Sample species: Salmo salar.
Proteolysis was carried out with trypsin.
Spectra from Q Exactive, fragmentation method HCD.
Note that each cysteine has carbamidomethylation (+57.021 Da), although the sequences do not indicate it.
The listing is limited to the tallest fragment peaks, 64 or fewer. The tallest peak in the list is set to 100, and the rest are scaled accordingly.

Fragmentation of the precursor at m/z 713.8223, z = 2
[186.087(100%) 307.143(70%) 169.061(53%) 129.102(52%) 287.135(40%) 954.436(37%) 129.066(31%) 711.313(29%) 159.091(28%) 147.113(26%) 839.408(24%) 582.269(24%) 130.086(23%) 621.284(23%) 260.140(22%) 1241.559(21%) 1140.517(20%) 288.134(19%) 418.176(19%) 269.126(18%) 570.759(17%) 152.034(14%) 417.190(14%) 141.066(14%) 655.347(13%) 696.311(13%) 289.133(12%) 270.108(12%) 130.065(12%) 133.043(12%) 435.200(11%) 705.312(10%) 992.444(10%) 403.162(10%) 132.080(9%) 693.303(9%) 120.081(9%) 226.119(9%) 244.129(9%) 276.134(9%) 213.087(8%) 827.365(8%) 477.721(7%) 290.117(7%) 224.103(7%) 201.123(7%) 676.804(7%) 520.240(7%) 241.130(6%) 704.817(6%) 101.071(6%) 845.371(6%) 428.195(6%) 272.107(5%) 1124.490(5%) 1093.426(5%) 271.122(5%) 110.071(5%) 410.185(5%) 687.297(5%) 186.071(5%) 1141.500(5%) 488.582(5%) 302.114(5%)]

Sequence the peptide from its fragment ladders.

Precursor m/z = 713.8223, charge = 2+, neutral mass = 1425.630 Da.

y ladder as read from the C-terminus, with water plus a proton (19.018) as the base:
y1 147.113: +128.095 = K
y2 307.143: +160.030 = C(+57.02)
y3 435.200: +128.057 = Q
y4 582.269: +147.069 = F
y5 711.313: +129.044 = E
y6 839.408: +128.095 = K
y7 954.436: +115.028 = D
y8 1140.517: +186.081 = W
y9 1241.559: +101.042 = T
Between the last y ion and the whole peptide (MH+): 185.08 = a gap that fits A + N, or G + Q (order open)

The b series goes from the N-terminus, and its starting value is a proton (1.007):
b2 186.087: +185.080 = a gap that fits A + N, or G + Q (order open)
b3 287.135: +101.048 = T
b? 845.371: +558.236 = residues not identified by this step
b? 992.444: +147.073 = F
MH+ minus water minus the last b ion: 416.18 = residues not identified by this step

The steps fix (185.080 Da)TWDKEFQCK, where a mass stands for residues that they leave open.

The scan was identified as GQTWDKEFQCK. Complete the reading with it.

GQ weighs 185.080, for the gap of 185.080.
The peptide's calculated mass is 1425.635 Da.

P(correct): 99%
Peak annotations: 101.071: imm Q, 120.081: imm F, 129.102: y1-H2O, 130.086: y1-NH3, 133.043: imm C(cam), 147.113: y1, 159.091: imm W, 169.061: b2-NH3, 186.087: b2, 244.129: int. DK, 260.140: int. TW-CO, 269.126: b3-H2O, 270.108: b3-NH3, 276.134: int. FQ, 287.135: b3, 288.134: int. TW, 289.133: y2-H2O, 290.117: y2-NH3, 302.114: int. WD, 307.143: y2, 403.162: int. TWD, 417.190: y3-H2O, 418.176: y3-NH3, 435.200: y3, 477.721: y7^2, 520.240: int. DKEF, 570.759: y8^2, 582.269: y4, 621.284: y9^2, 676.804: y10-NH3^2, 693.303: y5-H2O, 704.817: precursor-H2O^2, 705.312: precursor-NH3^2, 711.313: y5, 827.365: b7-H2O, 839.408: y6, 845.371: b7, 954.436: y7, 992.444: b8, 1140.517: y8, 1241.559: y9